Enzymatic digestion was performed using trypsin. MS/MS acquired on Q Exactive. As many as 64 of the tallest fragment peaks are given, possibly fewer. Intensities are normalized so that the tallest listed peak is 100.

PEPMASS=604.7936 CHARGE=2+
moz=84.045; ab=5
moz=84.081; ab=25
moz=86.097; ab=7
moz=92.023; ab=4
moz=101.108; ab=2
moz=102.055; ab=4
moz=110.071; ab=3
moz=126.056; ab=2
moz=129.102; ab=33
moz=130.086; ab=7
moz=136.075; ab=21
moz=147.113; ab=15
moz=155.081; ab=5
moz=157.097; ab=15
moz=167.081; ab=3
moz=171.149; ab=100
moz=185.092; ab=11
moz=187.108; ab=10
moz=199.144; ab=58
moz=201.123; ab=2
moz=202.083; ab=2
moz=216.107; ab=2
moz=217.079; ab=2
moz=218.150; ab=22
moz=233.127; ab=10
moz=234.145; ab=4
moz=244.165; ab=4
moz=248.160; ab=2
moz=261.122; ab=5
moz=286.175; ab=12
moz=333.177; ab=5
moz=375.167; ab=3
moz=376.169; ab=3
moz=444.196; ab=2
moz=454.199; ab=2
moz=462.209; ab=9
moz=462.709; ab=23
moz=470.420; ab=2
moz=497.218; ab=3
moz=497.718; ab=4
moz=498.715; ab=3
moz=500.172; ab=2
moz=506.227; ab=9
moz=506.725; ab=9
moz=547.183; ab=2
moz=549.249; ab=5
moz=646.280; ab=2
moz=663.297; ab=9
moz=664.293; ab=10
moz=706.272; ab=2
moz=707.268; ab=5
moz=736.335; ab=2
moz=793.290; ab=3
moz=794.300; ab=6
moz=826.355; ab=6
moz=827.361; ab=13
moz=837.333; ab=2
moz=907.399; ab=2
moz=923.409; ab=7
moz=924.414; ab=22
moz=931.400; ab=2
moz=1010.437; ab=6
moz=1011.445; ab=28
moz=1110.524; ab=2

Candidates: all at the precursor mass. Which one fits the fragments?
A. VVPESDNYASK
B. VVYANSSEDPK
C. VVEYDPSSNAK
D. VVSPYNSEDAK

Choose D, VVSPYNSEDAK. Matching b and y ions: 4 for A, 4 for B, 4 for C and 11 for D.

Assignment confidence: 99%
Annotated peaks: {"147.113": "y1", "218.150": "y2", "333.177": "y3", "549.249": "y5", "663.297": "y6", "826.355": "y7", "923.409": "y8", "462.209": "y8(2+)", "1010.437": "y9", "199.144": "b2", "286.175": "b3", "129.102": "y1-18", "130.086": "y1-17", "201.123": "y2-17", "171.149": "a2", "157.097": "int. SP-28", "167.081": "int. SP-18", "185.092": "int. SP", "187.108": "int. VS", "202.083": "int. NS", "233.127": "int. PY-28", "261.122": "int. PY", "375.167": "int. PYN", "84.045": "Imm-E-18", "84.081": "Imm-K-17", "101.108": "Imm-K", "102.055": "Imm-E", "136.075": "Imm-Y"}